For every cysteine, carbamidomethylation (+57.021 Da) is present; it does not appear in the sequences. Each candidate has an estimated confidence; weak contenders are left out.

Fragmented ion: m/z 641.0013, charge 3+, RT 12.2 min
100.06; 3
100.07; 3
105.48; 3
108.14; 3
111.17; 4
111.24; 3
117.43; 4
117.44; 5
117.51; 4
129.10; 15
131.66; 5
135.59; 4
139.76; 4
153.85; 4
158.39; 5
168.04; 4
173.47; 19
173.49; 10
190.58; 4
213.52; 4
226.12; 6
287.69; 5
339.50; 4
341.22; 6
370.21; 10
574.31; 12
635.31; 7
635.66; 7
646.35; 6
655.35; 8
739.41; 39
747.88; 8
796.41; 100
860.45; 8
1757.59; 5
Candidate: SNKPADQQNAKPEAAPVR 60% / other 40%
What each peak is: 796.41 -> y15++, 739.41 -> y7, 370.21 -> y7++, 747.88 -> y14++, 860.45 -> y16++, 635.31 -> precursor-NH3+++, 646.35 -> y12-NH3++

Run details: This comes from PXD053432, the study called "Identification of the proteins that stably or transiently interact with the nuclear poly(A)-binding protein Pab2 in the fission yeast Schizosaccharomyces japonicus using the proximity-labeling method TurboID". Taxonomy: Schizosaccharomyces japonicus. Conditions of this sample: material: vegetative cells; genotype: Pab2-TurboID fusion; treatment: bait: Pab2-TurboID proximity labeling; extract: streptavidin enrichment of biotinylated proteins. The peptides come from proteins digested with trypsin. Data were collected with HCD fragmentation on Orbitrap Fusion.